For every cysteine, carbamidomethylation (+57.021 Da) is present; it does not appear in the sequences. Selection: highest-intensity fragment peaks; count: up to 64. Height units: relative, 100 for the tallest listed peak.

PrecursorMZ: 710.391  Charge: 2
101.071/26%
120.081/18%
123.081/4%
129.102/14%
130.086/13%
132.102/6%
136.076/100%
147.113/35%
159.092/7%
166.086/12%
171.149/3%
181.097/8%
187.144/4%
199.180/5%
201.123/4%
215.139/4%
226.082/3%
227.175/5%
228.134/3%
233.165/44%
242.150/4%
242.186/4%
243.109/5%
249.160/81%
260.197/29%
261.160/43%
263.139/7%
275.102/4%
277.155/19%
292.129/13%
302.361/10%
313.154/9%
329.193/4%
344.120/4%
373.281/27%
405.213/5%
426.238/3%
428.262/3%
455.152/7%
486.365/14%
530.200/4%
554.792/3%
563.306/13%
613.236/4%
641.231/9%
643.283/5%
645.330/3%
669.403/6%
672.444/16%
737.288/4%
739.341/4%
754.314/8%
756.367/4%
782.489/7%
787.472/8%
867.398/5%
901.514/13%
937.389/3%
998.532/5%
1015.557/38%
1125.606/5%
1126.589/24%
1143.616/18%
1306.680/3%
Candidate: LYQNNDWLLLK
Match confidence: 90%
Other candidates: -
Mods: none | Elemental formula: C67H102N16O18 | Matched intensity: 67% | Bond coverage: 10 of 10 | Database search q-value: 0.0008 | Measured neutral mass: 1418.767 Da | Stretches of unproven order: none
Annotation: y1 (147.11), y2 (260.20), y3 (373.28), y4 (486.37), y5 (672.44), y6 (787.47), y7 (901.51), y8 (1015.56), y9 (1143.62), y10 (1306.68), b2 (277.16), b3 (405.21), y1-H2O (129.10), y1-NH3 (130.09), y2-H2O (242.19), y8-NH3 (998.53), y9-H2O (1125.61), y9-NH3 (1126.59), y9-H2O 2+ (563.31), y10-NH3 2+ (645.33), a2 (249.16), int LL-CO (199.18), int LL (227.18), int QN (243.11), int YQ (292.13), int NND (344.12), int NNDW (530.20), Q immonium (101.07), Y immonium (136.08), W immonium (159.09)

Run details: The sample under study is from Legionella pneumophila. Digestion protease: trypsin. Fragmentation was carried out by HCD, with Q Exactive as the instrument.